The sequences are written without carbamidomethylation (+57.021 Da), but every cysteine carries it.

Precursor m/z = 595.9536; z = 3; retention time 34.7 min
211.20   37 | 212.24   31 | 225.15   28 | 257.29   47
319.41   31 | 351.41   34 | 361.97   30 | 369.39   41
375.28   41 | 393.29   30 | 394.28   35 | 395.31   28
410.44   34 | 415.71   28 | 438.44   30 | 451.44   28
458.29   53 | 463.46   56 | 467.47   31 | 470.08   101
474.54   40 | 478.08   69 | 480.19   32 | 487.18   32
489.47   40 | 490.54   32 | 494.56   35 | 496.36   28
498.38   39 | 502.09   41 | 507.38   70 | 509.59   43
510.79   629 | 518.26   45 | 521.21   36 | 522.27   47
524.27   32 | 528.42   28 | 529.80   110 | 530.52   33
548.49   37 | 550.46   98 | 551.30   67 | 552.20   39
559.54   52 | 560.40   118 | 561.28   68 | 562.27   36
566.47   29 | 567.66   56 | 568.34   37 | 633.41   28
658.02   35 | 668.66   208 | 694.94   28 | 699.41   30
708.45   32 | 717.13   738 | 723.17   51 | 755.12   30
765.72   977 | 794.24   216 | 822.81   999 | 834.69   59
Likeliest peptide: AAGGPPPGQDYHSQYIK, very high
Modifications: none
Backbone bonds with an ion: 6 of 16
Organism: Drosophila melanogaster
Peptide ends: one end was not made by the enzyme
Order not fixed by the main ion series: P7-D10, Y11-K17
Annotation:
822.81: y15++
765.72: y13++
717.13: y12++
510.79: y13+++
794.24: y14++
668.66: y11++
529.80: y14+++
470.08: y7++

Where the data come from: Species of origin: Drosophila melanogaster. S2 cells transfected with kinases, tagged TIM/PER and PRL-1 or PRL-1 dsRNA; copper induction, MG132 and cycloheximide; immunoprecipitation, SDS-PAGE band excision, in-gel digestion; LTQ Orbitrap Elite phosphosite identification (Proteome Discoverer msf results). Experimental condition: strain: S2; material: cells, immunoprecipitated gel band. The proteins had been digested by trypsin. Instrument and fragmentation method: LTQ Orbitrap Elite, CID. Fragment tolerance: 0.5 m/z.